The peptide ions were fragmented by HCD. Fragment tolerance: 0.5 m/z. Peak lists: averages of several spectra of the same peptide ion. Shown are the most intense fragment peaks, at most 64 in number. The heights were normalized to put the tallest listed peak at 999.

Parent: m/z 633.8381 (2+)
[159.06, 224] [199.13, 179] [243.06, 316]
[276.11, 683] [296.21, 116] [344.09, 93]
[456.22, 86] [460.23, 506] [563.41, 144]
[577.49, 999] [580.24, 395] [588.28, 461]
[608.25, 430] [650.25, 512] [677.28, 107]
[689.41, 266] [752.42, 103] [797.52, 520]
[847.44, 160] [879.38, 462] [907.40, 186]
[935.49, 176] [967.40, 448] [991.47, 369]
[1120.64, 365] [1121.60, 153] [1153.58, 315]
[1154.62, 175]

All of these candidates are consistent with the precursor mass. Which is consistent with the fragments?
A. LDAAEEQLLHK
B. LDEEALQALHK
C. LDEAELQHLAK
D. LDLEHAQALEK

The answer is LDLEHAQALEK, option D.

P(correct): 0.99
What each peak is: 276.11 (y(2)), 460.23 (y(4)), 588.28 (y(5)), 1153.58 (y(10)), 577.49 (y(10)(2+)), 608.25 (b(5)), 991.47 (b(9)), 1120.64 (b(10)), 907.40 (y(8)-H2O), 1121.60 (b(10) M+1), 1154.62 (y(10) M+1)